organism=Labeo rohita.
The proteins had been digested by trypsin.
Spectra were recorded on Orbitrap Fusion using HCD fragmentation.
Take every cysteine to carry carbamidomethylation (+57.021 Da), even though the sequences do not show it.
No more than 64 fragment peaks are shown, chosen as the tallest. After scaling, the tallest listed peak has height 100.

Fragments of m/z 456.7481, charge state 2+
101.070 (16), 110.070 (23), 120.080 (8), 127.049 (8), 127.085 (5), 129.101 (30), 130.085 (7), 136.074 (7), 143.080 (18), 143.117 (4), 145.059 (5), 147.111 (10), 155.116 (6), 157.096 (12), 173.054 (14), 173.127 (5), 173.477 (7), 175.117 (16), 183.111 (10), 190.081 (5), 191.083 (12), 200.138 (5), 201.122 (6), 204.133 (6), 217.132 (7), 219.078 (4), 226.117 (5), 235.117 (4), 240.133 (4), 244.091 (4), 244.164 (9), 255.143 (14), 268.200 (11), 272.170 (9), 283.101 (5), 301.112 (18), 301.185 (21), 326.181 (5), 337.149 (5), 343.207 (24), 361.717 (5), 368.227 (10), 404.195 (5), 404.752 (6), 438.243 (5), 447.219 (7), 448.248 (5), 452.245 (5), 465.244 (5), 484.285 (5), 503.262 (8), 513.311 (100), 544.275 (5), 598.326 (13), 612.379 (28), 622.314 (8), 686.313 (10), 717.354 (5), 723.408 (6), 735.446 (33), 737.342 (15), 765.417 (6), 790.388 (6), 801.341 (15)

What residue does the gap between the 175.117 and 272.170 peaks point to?
The distance between the peaks is 97.053, which fits the residue mass of proline (P), 97.053.

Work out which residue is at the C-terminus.
R, arginine.

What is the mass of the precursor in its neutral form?
The neutral mass is 911.482 Da, from (m/z − 1.00728) × 2.

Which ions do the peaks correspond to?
[(101.070, "immonium Q"), (145.059, "a(2)"), (173.054, "b(2)"), (175.117, "y(1)"), (255.143, "y(2)-NH3"), (272.170, "y(2)"), (283.101, "b(3)-H2O"), (301.112, "b(3)"), (326.181, "y(3)-NH3"), (343.207, "y(3)"), (513.311, "y(5)"), (612.379, "y(6)"), (723.408, "y(7)-NH3")]

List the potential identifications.
GDQVGIAPR (prob. 99%)